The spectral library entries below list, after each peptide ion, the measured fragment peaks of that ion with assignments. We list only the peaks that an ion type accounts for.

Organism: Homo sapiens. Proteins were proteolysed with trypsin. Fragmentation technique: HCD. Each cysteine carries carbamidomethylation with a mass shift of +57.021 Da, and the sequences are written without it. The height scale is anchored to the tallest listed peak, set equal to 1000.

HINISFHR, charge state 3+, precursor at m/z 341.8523
659.3586:39 <y5>
565.3068:30 <b5>
546.2760:413 <y4>
528.2656:56 <y4-H2O>
478.2751:257 <b4>
459.2442:573 <y3>
450.2809:128 <a4>
442.2169:34 <y3-NH3>
365.1913:412 <b3>
347.1808:1000 <b3-H2O>
312.1763:370 <y2>
295.1474:45 <y2-NH3>
294.1654:83 <y2-H2O>
285.1330:113 <int. FH>
274.1499:34 <b5-H2O 2+>
273.6418:28 <y4 2+>
251.1488:298 <b2>
230.1254:61 <y3 2+>
228.1331:64 <int. IN>
223.1542:222 <a2>
200.1384:47 <int. IN-CO>
175.1182:503 <y1>
158.0916:60 <y1-NH3>
157.1076:40 <y1-H2O>
156.5919:112 <y2 2+>
120.0804:281 <imm F>
110.0711:454 <imm H>
Confidence in the match: near certain

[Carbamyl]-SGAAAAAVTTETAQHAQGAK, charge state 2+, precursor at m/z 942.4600
1554.7675:191 <y16>
1483.7491:320 <y15>
1412.7170:489 <y14>
1341.6876:383 <y13>
1242.6051:940 <y12>
1141.5643:371 <y11>
933.9384:186 <prec-NH3 2+>
911.4615:245 <y9>
810.4181:206 <y8>
642.3171:178 <b8>
611.3245:166 <y6>
543.2515:612 <b7>
474.2666:248 <y5>
472.2140:1000 <b6>
403.2285:149 <y4>
401.1779:934 <b5>
330.1404:809 <b4>
275.1709:170 <y3>
259.1026:537 <b3>
201.1233:159 <y2-NH3>
147.1128:227 <y1>
129.1024:268 <y1-H2O>
Confidence in the match: near certain

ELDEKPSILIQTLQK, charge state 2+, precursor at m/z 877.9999
1268.8105:73 <y11>
1140.6975:1000 <y10>
1138.6417:61 <b10>
1122.7023:52 <y10-H2O>
869.4961:247 <prec-NH3 2+>
868.9905:190 <prec-H2O 2+>
843.5308:99 <y7>
757.4406:64 <y13 2+ 13C>
756.9380:59 <y13 2+>
730.4415:89 <y6>
699.4247:60 <y12 2+>
634.8975:91 <y11 2+>
617.3640:110 <y5>
524.3479:54 <int. PSILI>
489.3051:106 <y4>
487.2029:118 <b4>
388.2572:64 <y3>
358.1612:81 <b3>
340.1499:177 <b3-H2O>
275.1721:85 <y2>
258.1447:94 <y2-NH3>
245.0769:203 <int. DE>
225.1234:89 <b2-H2O>
215.1392:120 <a2>
147.1131:59 <y1>
129.1024:600 <y1-H2O>
Confidence in the match: near certain

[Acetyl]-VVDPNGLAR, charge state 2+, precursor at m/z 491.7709
742.3837:66 <y7>
627.3594:1000 <y6>
610.3333:53 <y6-NH3>
530.3062:189 <y5>
513.2793:67 <y5-NH3>
416.2628:133 <y4>
382.2100:11 <int. PNGL>
359.2401:11 <y3>
356.1835:11 <b3>
338.1712:12 <b3-H2O>
314.1834:163 <y6 2+>
305.6709:37 <y6-NH3 2+>
269.1246:36 <int. PNG>
246.1567:72 <y2>
241.1555:186 <b2>
223.1438:38 <b2-H2O>
215.1035:125 <int. VD>
213.1600:39 <a2>
212.1039:41 <int. PN>
187.1084:11 <int. VD-CO>
175.1197:88 <y1>
Confidence in the match: near certain

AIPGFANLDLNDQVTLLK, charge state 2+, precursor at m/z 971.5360
1456.7747:209 <y13>
1385.7537:214 <y12>
1158.6443:838 <y10>
1043.6063:152 <y9>
930.5324:201 <y8>
879.4789:842 <y16 2+>
474.3269:480 <y4>
373.1871:539 <int. PGFA>
302.1497:542 <int. PGF>
260.1960:439 <y2>
157.1333:409 <a2>
147.1125:604 <y1>
130.0862:177 <y1-NH3>
129.1020:705 <y1-H2O>
120.0810:1000 <imm F>
101.0713:225 <imm Q>
Confidence in the match: near certain